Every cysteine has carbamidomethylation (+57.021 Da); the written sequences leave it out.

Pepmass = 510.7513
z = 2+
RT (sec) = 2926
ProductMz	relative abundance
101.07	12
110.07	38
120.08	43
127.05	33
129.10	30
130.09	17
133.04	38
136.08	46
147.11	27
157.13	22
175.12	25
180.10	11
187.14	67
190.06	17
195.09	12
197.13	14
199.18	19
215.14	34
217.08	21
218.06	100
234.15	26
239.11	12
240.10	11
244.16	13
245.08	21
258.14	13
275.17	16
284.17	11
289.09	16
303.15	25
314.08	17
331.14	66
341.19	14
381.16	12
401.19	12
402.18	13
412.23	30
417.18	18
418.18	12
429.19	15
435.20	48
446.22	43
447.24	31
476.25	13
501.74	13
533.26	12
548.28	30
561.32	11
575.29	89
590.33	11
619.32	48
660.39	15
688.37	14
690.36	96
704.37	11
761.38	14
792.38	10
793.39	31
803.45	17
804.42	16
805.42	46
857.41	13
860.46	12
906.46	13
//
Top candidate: CGIAAICQK (prob. 0.99)
PTMs: only the fixed ones; Elemental formula: C41H73N13O13S2; Monoisotopic mass: 1019.4892 Da; Mass error: -1.2 ppm; Intensity explained: 39%; Cleavages seen: 8 of 8; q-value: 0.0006; From protein: Hexokinase-2 (HXK2, P83776); Neutral mass: 1019.488 Da; Stretches of unproven order: none
Annotated peaks:
101.07,imm(Q)
129.10,y1-H2O
130.09,y1-NH3
133.04,a1
147.11,y1
190.06,a2
218.06,b2
258.14,y2-NH3
275.17,y2
303.15,a3
331.14,b3
402.18,b4
418.18,y3-NH3
435.20,y3
501.74,p-H2O(2+)
548.28,y4
619.32,y5
690.36,y6
803.45,y7
860.46,y8

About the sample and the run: For digestion, trypsin was used. MS/MS fragmentation: HCD.